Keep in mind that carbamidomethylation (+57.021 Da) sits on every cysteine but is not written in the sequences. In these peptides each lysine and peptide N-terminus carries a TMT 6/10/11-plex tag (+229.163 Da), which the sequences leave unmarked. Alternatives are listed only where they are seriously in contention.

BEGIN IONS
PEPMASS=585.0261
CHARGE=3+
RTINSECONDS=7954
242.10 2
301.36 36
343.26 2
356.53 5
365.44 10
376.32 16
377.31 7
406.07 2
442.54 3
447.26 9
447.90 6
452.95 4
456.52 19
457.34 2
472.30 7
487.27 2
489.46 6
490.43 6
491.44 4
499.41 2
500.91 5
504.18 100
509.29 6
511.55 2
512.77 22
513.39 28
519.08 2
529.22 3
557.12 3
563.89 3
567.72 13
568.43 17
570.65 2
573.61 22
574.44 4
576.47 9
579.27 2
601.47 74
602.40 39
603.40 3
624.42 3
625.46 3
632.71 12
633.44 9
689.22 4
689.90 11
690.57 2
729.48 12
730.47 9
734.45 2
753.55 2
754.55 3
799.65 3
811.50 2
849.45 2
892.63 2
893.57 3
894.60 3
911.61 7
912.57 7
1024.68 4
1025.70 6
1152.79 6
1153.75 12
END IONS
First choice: LPALEGTLQPQK
P(correct): 99%
Chemical formula: C74[13C]8H139N17[15N]2O22 | Calculated mass: 1752.0551 Da | Mass error: +0.8 ppm | Matched intensity: 60% | Protein: [F-actin]-monooxygenase MICAL3 (MICAL3, Q7RTP6) | Protein positions: 1568-1579 | Species: Homo sapiens | Observed mass: 1752.056 Da
Peak assignments: {"y1+": 376.32, "y3+": 601.47, "y3++": 301.36, "y4+": 729.48, "y4++": 365.44, "y6++": 472.30, "y7++": 500.91, "b1+": 343.26, "b4+": 624.42, "b5+": 753.55, "b7+": 911.61, "b7++": 456.52, "b8+": 1024.68, "b8++": 512.77, "b9+": 1152.79, "b11++": 689.90, "b7-H2O+": 893.57, "b7-H2O++": 447.26, "y2+ or b8-H2O++": 504.18, "y3+ isotope": 602.40}

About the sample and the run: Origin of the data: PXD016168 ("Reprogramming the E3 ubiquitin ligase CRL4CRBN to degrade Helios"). Taxon: Homo sapiens. Sample details: run type: fraction series; strain: Jurkat; material: cells; health: T-cell acute lymphoblastic leukemia cell line; time: 4 hours; tmt channels: vehicle (DMSO) x3, ALV1 1 µM, ALV2 1 µM; fraction: 8. Proteolysis was carried out with trypsin. Peptides were fragmented with CID and the spectra were recorded on Orbitrap Fusion Lumos. Fragment m/z values are accurate only to about 0.5.